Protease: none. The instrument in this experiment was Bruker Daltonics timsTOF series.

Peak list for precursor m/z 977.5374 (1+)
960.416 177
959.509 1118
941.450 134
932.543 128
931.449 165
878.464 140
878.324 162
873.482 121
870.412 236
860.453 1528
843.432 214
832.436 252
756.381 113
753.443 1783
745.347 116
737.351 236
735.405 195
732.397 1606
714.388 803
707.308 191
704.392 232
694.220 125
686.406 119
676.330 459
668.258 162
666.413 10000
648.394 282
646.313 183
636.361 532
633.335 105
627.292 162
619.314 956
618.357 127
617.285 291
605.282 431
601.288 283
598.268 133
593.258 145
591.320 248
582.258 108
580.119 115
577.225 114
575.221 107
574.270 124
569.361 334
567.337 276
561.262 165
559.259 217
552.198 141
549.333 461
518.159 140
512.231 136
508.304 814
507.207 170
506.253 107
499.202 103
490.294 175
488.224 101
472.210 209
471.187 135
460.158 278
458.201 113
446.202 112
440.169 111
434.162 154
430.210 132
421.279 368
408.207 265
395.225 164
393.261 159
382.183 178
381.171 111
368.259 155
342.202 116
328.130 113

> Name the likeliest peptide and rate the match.
SHSPPLLQV
Reliability: almost certain
Other contenders: n/a

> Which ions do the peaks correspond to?
y5: 569.361
y6: 666.413
y7: 753.443
b6: 619.314
b7: 732.397
b8: 860.453
y8-NH3: 873.482
b5-H2O: 488.224
b7-H2O: 714.388
b8-NH3: 843.432
a6: 591.320
a7: 704.392
SPPL internal: 395.225
PPLL internal: 421.279
PPLLQ internal: 549.333

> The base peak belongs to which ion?
The peak at m/z 666.413 is assigned to y6, which represents the last 6 residues (PPLLQV), charge 1+.